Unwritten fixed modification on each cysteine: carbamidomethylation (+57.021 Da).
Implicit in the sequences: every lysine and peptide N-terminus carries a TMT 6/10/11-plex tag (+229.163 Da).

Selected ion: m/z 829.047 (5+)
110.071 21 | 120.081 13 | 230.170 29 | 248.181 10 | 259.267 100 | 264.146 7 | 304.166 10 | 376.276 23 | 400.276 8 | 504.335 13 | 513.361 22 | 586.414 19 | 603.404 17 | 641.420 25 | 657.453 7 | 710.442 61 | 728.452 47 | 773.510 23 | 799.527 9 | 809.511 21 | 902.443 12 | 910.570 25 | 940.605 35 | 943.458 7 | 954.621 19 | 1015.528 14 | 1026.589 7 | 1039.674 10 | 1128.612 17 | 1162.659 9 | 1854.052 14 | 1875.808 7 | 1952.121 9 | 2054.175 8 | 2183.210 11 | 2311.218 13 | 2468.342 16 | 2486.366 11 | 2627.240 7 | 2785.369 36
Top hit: LGIQSVIVFGIPEEKDDCGTQAYHDHGIVQK (prob. 90%)
Modified residues: only the fixed ones
Calculated monoisotopic mass: 4140.1923 Da
Matched intensity: 59%
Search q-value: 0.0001
Species: Bacillus subtilis
Measured neutral mass: 4140.199 Da
Fragment annotation: 110.071 imm H, 120.081 imm F, 230.170 intact tag, 304.166 int(VFG), 376.276 y1, 400.276 b2, 504.335 y2, 513.361 b3, 603.404 y3, 641.420 b4, 710.442 b5-H2O, 728.452 b5, 773.510 y5, 809.511 b6-H2O, 910.570 y6, 940.605 b7, 943.458 int(PEEKDD), 1039.674 b8, 1162.659 y8, 2785.369 y20

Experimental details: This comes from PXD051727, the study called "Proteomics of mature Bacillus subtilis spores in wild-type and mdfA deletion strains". Sample origin: Bacillus subtilis PY79. Experimental condition: strain: PY79; material: mature spores; extract: high pH reversed-phase peptide fraction; fraction: 5. The sample was digested using trypsin. Analysis was carried out on Orbitrap Fusion.